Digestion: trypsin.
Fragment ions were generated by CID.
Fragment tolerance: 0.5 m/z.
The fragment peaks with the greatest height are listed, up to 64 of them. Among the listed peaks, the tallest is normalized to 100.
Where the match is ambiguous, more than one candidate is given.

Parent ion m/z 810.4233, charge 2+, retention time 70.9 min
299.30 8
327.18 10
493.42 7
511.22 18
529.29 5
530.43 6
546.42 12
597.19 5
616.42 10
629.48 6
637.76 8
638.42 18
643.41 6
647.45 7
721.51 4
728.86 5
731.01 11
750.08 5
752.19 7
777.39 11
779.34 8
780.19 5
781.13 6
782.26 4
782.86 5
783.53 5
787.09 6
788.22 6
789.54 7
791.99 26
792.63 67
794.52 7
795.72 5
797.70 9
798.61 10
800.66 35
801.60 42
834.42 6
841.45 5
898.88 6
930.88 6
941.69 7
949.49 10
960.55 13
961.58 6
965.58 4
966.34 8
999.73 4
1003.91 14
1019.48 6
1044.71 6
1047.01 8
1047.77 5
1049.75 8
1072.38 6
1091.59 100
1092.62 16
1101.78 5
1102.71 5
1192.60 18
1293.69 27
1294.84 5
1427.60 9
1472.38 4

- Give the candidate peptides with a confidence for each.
  1. YYTTPTSYLELIR (confidence 99%)

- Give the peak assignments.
  299.30 a2, 327.18 b2, 511.22 b4-H2O, 529.29 b4, 530.43 y4, 546.42 y9²⁺, 638.42 y11-H2O²⁺, 643.41 y5, 647.45 y11²⁺, 728.86 y12²⁺, 789.54 y6-NH3, 801.60 precursor-H2O²⁺, 949.49 a8, 1072.38 b9-H2O, 1091.59 y9, 1092.62 y9 13C, 1192.60 y10, 1293.69 y11, 1294.84 y11 13C, 1427.60 b12-H2O

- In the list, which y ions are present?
  y4, y5, y9, y10, y11 and y12.

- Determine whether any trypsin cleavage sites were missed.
  No, none.

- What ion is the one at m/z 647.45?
  What appears at m/z 647.45 is y11²⁺, namely the last 11 residues (TTPTSYLELIR), charge 2+.

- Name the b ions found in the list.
  b2 and b4.